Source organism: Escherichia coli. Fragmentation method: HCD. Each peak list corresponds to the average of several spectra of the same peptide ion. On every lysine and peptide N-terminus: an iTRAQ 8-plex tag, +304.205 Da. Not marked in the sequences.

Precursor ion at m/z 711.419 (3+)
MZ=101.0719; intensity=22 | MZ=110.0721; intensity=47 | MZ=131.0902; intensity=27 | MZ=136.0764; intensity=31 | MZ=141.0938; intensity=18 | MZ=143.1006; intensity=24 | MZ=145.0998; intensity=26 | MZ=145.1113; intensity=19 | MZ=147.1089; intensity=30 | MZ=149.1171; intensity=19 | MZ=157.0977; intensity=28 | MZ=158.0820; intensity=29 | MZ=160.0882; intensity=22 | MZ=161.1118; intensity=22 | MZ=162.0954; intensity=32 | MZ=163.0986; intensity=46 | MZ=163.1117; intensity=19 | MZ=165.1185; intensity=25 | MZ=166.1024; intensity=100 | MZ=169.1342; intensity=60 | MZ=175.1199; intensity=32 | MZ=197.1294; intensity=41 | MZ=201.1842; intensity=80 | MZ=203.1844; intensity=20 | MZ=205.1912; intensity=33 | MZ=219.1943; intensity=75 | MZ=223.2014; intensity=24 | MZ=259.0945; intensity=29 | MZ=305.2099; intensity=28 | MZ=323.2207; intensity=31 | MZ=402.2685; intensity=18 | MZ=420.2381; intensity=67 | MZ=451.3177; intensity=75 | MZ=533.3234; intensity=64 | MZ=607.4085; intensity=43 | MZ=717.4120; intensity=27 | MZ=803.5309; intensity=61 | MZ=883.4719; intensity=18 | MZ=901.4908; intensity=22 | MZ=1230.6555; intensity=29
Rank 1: DIPSPSITDVPVGVK (very high, 99%)
Formula: C82[13C]14H162N22[15N]2O29
Monoisotopic mass: 2131.2350 Da
From protein: Cellulose biosynthesis protein BcsG (bcsG, P37659)
Residues: 459-473
Protein's organism: Escherichia coli
Order not shown by the fragments: P3-S4, P5-S6, I7-D9, P11-V12, G13-V14
Peak labels: intact tag at 305.2099 | y(5)(2+) at 402.2685 | b(1) at 420.2381 | y(1) at 451.3177 | b(2) at 533.3234 | y(3) at 607.4085 | b(4) at 717.4120 | y(5) at 803.5309 | b(6) at 901.4908 | b(9) at 1230.6555